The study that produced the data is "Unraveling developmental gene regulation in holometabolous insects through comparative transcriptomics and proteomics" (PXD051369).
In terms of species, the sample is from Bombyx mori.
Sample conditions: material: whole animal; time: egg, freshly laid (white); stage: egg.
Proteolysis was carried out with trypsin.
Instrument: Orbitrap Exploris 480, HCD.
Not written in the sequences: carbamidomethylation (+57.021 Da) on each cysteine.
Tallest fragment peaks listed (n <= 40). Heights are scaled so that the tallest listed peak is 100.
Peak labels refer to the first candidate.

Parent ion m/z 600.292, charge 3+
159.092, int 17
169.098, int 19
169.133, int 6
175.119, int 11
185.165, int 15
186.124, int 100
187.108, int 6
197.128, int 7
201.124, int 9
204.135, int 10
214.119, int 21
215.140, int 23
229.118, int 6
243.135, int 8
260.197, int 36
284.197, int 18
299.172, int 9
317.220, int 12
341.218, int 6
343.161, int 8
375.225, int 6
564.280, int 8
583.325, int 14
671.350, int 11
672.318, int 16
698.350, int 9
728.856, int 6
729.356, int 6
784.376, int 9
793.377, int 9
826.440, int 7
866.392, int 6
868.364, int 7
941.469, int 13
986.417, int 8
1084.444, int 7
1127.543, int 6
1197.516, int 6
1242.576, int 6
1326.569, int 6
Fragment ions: a(2) 186.124 | y(2) 260.197 | int LT 215.140 | b(2) 214.119 | imm. W 159.092 | b(6) 672.318 | y(5) 583.325 | y(8) 941.469 | y(13)-18^2 784.376 | y(6) 698.350 | int VE-28 201.124 | y(13)^2 793.377 | int EL 243.135 | b(3) 343.161 | y(9)^2 564.280 | y(7) 826.440 | int LT-18 197.128 | y(9) 1127.543 | y(3) 375.225 | int VE 229.118 | y(12)^2 M+1 729.356 | y(12)^2 728.856 | y(10) 1242.576
Peptide: NVELTDWDKDHADLK, 99%
Mods: none | Calculated mass: 1797.8533 Da | Bonds covered: 10 of 14 | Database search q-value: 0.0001 | Residues the ladder does not order: N1-V2, L4-T5, H11-A12, L14-K15